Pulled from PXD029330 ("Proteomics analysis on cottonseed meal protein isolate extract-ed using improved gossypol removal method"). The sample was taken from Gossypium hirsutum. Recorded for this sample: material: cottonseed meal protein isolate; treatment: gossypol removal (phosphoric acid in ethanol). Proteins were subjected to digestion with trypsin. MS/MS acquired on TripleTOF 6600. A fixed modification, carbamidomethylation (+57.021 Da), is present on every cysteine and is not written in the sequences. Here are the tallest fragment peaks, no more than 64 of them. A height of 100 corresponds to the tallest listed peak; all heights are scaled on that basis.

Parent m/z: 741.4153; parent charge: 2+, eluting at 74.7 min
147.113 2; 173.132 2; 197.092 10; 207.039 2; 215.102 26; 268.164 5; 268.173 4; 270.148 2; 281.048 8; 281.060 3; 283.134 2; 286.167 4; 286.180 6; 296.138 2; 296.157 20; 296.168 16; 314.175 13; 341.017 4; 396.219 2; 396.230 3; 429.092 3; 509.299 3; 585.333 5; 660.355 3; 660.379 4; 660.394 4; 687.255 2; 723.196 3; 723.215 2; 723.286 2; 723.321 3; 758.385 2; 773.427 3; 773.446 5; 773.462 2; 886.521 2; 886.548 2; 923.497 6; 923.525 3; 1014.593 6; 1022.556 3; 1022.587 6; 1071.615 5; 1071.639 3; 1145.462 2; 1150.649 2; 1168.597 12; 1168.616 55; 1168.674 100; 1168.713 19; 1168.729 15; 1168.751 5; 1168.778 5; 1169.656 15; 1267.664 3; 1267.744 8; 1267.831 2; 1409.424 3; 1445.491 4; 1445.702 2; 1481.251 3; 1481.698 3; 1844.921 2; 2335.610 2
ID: (+42.01)-ATVPGQLIWEVVK - strong
Formula: C70H112N16O19 | Share of listed intensity explained: 43% | Bond coverage: 8 of 12 | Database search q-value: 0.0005 | Order taken from the database: A1-T2, W9-V12
Ion assignments: 147.113 y1, 660.379 y5, 773.462 y6, 886.548 y7, 1014.593 y8, 1071.615 y9, 1168.674 y10, 1267.744 y11, 215.102 b2, 314.175 b3, 1150.649 y10-H2O, 197.092 b2-H2O, 296.157 b3-H2O, 286.180 a3